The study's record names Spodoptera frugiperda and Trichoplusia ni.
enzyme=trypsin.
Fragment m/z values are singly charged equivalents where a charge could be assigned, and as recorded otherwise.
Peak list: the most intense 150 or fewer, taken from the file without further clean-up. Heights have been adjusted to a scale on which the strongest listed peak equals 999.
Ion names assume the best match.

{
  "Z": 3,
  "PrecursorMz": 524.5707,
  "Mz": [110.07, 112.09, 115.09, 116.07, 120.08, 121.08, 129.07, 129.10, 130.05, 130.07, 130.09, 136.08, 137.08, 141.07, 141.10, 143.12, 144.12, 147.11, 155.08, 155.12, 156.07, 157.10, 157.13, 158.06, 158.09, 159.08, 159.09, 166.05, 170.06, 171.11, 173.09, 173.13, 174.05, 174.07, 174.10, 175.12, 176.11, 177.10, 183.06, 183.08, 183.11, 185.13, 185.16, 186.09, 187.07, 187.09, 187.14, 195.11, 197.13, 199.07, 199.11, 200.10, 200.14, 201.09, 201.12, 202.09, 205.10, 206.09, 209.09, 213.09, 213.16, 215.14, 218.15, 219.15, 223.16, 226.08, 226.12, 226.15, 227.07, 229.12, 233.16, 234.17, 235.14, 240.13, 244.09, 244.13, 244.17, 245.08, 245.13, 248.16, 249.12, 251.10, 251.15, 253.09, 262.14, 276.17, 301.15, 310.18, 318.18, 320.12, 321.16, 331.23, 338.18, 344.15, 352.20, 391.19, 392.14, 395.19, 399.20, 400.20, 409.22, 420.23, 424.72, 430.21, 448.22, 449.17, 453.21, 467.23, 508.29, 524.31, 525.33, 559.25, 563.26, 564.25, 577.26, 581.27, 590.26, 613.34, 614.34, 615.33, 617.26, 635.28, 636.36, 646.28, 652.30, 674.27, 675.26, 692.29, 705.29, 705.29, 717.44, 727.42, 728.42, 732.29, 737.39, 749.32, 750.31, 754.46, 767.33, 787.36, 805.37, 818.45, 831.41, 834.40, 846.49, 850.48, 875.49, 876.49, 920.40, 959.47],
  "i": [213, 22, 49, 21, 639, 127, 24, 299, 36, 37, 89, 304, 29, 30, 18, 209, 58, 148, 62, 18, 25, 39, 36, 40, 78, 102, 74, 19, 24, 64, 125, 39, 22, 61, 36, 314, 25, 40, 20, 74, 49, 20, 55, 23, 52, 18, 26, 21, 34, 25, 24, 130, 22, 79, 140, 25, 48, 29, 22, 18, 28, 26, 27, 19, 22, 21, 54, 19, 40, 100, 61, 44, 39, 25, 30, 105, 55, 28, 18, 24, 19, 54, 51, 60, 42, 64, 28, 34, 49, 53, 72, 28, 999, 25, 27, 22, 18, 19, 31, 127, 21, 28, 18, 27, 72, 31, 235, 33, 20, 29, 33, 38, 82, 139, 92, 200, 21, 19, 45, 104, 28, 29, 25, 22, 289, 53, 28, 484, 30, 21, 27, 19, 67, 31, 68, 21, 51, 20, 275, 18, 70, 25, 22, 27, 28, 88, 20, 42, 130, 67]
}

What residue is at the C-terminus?
Arginine (R)

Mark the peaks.
Imm-R-NH3 (112.09), Imm-F (120.08), Imm-F isotope (121.08), Imm-Y (136.08), Imm-Y isotope (137.08), y1-NH3 (158.09), DA-CO internal (159.08), y1 (175.12), GF-CO internal (177.10), DA internal (187.07), AQ internal (200.10), DL-CO internal (201.12), GF internal (205.10), b2-H2O (226.12), ED-H2O internal (227.07), DL internal (229.12), QD internal (244.09), b2 (244.13), ED internal (245.08), b2 isotope (245.13), b3 (301.15), N[Deamidated]GF internal (320.12), y2-NH3 (321.16), y2 (338.18), DLD internal (344.15), FED internal (392.14), a4 (420.23), b4-H2O (430.21), b4 (448.22), N[Deamidated]GFE internal (449.17), y3 (453.21), b5-H2O (559.25), y4-H2O (563.26), b5 (577.26), y4 (581.27), y5-NH3 (635.28), y5 (652.30), b6-H2O (674.27), b6-NH3 (675.26), b6 (692.29), y6-H2O (749.32), y6-NH3 (750.31), y6 (767.33), b7-H2O (787.36), b7 (805.37), b8 (920.40)

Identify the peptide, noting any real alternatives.
KN[Deamidated]GFEDLDAQDYR (near certain, 99%)

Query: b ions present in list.
b2, b3, b4, b5, b6, b7 and b8.

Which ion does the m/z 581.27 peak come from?
m/z 581.27 is due to y4, that is, the last 4 residues (QDYR), charge 1+.

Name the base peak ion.
The peak at m/z 338.18 belongs to y2, i.e. the last 2 residues (YR), charge 1+.

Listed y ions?
y1, y2, y3, y4, y5 and y6.